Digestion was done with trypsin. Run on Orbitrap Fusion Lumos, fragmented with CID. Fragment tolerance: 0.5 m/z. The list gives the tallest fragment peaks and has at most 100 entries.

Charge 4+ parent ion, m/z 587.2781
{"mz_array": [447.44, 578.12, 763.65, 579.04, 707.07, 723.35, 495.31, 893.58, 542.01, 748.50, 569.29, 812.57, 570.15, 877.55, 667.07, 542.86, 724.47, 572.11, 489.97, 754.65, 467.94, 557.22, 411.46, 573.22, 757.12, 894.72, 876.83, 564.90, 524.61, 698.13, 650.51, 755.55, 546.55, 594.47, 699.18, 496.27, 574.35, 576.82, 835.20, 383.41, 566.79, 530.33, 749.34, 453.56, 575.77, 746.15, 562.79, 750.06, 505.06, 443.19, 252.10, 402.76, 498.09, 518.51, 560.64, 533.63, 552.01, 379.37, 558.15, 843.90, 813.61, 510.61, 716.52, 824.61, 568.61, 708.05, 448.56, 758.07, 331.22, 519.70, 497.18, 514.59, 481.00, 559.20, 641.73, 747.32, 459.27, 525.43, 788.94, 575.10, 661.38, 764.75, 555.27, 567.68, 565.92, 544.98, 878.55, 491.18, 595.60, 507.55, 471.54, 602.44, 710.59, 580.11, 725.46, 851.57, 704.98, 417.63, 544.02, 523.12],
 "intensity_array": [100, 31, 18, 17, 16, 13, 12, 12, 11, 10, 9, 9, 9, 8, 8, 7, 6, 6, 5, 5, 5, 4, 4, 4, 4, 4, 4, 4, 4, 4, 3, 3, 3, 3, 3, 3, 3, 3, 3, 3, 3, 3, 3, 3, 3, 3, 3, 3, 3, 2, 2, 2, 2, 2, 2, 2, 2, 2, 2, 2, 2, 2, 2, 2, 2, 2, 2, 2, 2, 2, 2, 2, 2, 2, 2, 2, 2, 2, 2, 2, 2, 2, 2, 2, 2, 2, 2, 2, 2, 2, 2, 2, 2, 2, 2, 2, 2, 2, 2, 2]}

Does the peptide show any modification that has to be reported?
Yes - oxidation on M5, carbamidomethylation on C7 and oxidation on M16.

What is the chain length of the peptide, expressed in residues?
A total of 19 residues.

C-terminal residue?
Lysine (K).

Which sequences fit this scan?
AKQDM[Oxidation]AC[Carbamidomethyl]LIREYQEVM[Oxidation]NSK
Confidence: 99%
Alternatives: nothing close

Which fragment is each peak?
  763.65 y12^2+
  707.07 y11^2+
  723.35 y6
  495.31 y4
  542.01 b13^3+
  748.50 b12^2+
  812.57 b13^2+
  724.47 y6 13C
  496.27 y4 13C
  443.19 b4

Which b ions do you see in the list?
b4, b12 and b13.